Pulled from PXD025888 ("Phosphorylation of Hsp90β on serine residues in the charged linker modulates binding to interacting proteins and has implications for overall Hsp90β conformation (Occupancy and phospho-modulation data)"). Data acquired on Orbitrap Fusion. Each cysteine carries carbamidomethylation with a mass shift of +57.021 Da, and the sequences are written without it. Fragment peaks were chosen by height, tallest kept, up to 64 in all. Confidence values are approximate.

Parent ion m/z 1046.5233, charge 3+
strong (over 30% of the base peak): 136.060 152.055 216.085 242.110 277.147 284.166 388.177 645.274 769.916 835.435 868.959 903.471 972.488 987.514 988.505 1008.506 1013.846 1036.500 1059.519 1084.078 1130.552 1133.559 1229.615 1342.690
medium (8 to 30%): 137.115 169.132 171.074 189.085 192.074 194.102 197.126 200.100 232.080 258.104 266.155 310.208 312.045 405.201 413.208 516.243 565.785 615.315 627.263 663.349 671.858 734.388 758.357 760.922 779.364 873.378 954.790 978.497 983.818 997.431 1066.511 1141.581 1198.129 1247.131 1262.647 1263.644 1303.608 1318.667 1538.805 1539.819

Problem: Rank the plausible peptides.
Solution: STAQQELDGK(+8.01)PAS(+79.97)PTPVIVASHTANK(+8.01)EEK(+8.01)
Probability: 98%

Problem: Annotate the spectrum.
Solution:
  769.916 y14^2+
  987.514 y19-H3PO4^2+
  1130.552 y10
  1059.519 y9
  1229.615 y11
  835.435 y7
  1084.078 y21-H3PO4^2+
  1013.846 prec-H3PO4^3+
  645.274 b6
  1036.500 y19^2+
  903.471 y17-H3PO4^2+
  242.110 b3-H2O
  868.959 y16^2+
  1342.690 y12
  388.177 b4
  972.488 y8
  284.166 y2
  171.074 b2-H2O
  1141.581 y22-H3PO4^2+
  189.085 b2
  873.378 b8
  266.155 y2-H2O
  615.315 y11^2+
  1303.608 b13-H3PO4
  1539.819 y14 M+1
  137.115 y1-H2O
  1198.129 y23-H3PO4^2+
  1538.805 y14
  663.349 y5
  734.388 y6
  197.126 internal-PV
  671.858 y12^2+
  310.208 internal-PVI
  1066.511 b10
  1262.647 y24-H3PO4^2+
  758.357 b7
  200.100 internal-AQ
  258.104 internal-QE
  169.132 internal-PV-CO
  413.208 y3
  627.263 b6-H2O
  983.818 y27^3+
  1247.131 y23^2+
  565.785 y10^2+
  516.243 b5
  760.922 y14-H2O^2+